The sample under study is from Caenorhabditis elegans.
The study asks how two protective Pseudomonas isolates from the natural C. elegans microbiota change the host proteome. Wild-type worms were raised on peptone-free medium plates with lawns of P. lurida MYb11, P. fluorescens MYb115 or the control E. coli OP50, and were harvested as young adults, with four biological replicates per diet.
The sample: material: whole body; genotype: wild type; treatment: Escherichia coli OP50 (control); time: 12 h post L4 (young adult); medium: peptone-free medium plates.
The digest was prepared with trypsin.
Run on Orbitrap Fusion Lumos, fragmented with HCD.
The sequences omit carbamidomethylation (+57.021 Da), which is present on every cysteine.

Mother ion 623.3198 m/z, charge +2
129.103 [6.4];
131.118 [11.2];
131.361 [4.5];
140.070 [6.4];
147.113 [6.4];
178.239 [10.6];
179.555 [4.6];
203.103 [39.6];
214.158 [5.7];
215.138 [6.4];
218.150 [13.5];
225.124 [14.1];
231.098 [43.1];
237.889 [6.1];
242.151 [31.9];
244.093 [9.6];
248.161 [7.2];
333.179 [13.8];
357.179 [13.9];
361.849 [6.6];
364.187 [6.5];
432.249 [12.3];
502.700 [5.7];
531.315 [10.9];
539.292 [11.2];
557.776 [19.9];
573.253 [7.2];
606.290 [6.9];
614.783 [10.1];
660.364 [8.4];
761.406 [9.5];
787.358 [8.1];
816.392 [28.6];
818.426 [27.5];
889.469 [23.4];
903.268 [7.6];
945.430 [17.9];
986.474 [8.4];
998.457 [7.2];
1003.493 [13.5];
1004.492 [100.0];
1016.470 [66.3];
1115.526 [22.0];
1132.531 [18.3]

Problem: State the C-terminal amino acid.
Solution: It is lysine (K).

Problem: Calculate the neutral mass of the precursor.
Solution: The expression (m/z − 1.00728) × 2 evaluates to 1244.625 Da.

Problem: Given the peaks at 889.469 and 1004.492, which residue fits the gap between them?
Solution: The match is aspartate (D): gap 115.023, residue mass 115.027.

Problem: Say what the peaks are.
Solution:
147.113 y1
218.150 y2
333.179 y3
432.249 y4
531.315 y5
660.364 y6
761.406 y7
818.426 y8
889.469 y9
1004.492 y10
242.151 b2
357.179 b3
129.103 y1-H2O
986.474 y10-H2O
1115.526 y11-NH3
557.776 y11-H2O++
225.124 b2-NH3
214.158 a2
203.103 internal TE-CO
231.098 internal TE
244.093 internal QD

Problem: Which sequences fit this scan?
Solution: IQDAGTEVVN(deam)AK, confident, 99%

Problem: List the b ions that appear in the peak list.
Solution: b2 and b3.

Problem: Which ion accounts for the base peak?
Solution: The ion y10 accounts for m/z 1004.492: the last 10 residues (DAGTEVVNAK), charge 1+.

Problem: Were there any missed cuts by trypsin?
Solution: No.

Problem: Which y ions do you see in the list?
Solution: y1, y2, y3, y4, y5, y6, y7, y8, y9 and y10.